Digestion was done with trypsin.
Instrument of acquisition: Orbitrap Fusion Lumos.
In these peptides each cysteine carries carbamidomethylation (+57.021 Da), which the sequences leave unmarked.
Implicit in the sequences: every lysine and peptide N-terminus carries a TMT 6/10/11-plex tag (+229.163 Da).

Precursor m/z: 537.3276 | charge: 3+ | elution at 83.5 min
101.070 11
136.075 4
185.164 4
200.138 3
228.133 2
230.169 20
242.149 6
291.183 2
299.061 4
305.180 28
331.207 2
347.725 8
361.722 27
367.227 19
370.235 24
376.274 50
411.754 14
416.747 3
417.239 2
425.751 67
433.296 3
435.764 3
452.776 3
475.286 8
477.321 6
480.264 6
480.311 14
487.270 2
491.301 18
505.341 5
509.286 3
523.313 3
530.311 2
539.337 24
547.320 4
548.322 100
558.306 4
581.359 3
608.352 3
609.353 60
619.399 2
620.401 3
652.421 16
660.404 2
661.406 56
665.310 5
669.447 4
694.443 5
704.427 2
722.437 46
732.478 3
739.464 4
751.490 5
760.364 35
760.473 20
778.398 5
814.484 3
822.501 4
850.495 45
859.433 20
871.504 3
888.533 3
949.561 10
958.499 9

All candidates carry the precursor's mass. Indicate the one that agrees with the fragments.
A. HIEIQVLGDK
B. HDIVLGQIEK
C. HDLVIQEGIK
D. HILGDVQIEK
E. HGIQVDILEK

Pick A, HIEIQVLGDK.

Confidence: 99%
Annotation:
101.070 immonium Q
200.138 QV-CO internal
228.133 QV internal
230.169 intact tag
242.149 IQ internal
305.180 b3 2+
331.207 y4 2+
361.722 b4 2+
367.227 b1
376.274 y1
416.747 b5-H2O 2+
417.239 b5-NH3 2+
425.751 b5 2+
435.764 y6-H2O 2+
475.286 b6 2+
480.311 b2
491.301 y2
523.313 b7-NH3 2+
530.311 y3-H2O
548.322 y3
581.359 a3
609.353 b3
661.406 y4
694.443 a4
704.427 b4-H2O
722.437 b4
760.473 y5
822.501 a5
850.495 b5
871.504 y6-NH3
888.533 y6
949.561 b6